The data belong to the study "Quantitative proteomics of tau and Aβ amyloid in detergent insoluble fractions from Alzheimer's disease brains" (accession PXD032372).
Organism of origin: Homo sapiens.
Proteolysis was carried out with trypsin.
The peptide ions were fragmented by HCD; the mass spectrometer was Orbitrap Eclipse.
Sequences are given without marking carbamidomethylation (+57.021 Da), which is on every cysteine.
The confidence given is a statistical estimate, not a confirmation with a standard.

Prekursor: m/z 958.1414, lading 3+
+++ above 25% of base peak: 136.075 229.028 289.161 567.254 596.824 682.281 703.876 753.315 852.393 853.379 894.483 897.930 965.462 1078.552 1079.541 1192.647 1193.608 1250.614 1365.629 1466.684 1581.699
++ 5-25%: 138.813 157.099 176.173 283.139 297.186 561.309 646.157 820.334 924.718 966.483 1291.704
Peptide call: SPGQLQRPTGVAVDTN(deam)GDIIVADYDNR 98%
Modifications: deamidation on N16
Formula: C121H194N36O45
Calculated mass: 2871.3999 Da
Precursor mass error: +0.9 ppm
Intensity explained: 68%
Backbone bonds with an ion: 13 of 26
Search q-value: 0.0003
Taxon: Homo sapiens
Order not shown by the fragments: S1-V11, G17-D18, Y24-D25, N26-R27
Marked peaks:
m/z 965.46: y8
m/z 852.39: y7
m/z 753.32: y6
m/z 596.82: b12++
m/z 1581.70: y14
m/z 567.25: y4
m/z 897.93: b18++
m/z 1365.63: y12
m/z 289.16: y2
m/z 136.08: Y immonium
m/z 703.88: b14++
m/z 1466.68: y13
m/z 1078.55: y9
m/z 1250.61: y11
m/z 1192.65: b12
m/z 682.28: y5
m/z 561.31: b11++
m/z 1291.70: b13
m/z 283.14: int PGQ
m/z 157.10: a2